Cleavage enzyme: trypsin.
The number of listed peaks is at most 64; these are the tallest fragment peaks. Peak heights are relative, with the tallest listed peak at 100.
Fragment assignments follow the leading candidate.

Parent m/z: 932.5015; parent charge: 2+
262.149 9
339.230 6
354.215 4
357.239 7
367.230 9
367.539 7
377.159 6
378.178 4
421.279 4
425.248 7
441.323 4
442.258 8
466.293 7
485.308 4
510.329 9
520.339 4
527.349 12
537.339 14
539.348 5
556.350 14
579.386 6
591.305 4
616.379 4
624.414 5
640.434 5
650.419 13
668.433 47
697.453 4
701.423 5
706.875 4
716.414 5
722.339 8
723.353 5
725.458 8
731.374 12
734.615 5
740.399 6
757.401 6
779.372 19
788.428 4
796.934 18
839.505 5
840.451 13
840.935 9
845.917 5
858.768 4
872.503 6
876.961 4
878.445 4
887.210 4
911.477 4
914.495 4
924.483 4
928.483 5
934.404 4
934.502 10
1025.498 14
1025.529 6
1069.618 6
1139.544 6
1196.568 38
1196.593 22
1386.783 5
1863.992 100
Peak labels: y2 at 262.149, y5 at 591.305, y6 at 722.339, y7 at 779.372, b8 at 839.505, y8 at 878.445, y9 at 1025.498, b13 at 1386.783, precursor at 1863.992
Candidate peptides: {"AQLGLLSRFVGMLTDSR": "90%"}
Modifications: none; Calculated monoisotopic mass: 1863.0037 Da; Intensity explained: 27%; Bonds covered: 7 of 16; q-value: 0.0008; From protein: Uronate isomerase (uxaC, Q8XAI7); Residues: 398-414; Taxon: Escherichia coli; Specificity: one end was not made by the enzyme